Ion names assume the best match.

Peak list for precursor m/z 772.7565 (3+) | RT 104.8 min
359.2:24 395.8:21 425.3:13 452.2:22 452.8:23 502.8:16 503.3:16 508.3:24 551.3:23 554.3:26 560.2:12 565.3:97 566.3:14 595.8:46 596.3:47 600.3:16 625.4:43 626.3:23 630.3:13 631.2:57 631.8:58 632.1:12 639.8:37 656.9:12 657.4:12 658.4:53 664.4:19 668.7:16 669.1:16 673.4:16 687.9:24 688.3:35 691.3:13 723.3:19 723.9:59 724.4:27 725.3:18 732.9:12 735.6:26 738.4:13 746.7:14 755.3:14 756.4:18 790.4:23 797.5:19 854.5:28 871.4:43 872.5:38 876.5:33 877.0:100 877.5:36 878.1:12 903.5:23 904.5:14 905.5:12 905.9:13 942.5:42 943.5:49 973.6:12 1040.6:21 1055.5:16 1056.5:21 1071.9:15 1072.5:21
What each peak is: 425.3 y(3), 554.3 y(4), 625.4 y(5), 724.4 y(6), 871.4 y(7), 942.5 y(8), 1055.5 y(9), 656.9 y(12)^2+, 691.3 b(3), 790.4 b(4), 903.5 b(5), 631.8 b(9)^2+, 688.3 b(10)^2+, 723.9 b(11)^2+, 673.4 b(3)-H2O, 626.3 y(5) isotope, 904.5 b(5) isotope
Interpretation: [+304.2071]-QEEVLTDAALAFVAELHR
Certainty: high
PTMs: a TMTpro tag on the N-terminus
Molecular formula: C97[13C]7H167N25[15N]2O32
Precursor error: +1.3 ppm
Bonds covered: 11 of 17
Order taken from the database: Q1-E3, D7-A9, L16-R18

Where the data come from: Species sampled: Streptomyces formicae. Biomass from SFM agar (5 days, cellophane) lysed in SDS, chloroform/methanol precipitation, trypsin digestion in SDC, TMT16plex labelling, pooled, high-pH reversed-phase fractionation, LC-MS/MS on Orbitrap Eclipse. Conditions of this sample: material: whole-cell biomass; medium: SFM agar; time: 5 days growth. Proteolytic enzyme: trypsin. Setup: Orbitrap Eclipse, CID. Low-resolution MS/MS; allow 0.5 m/z on fragment masses.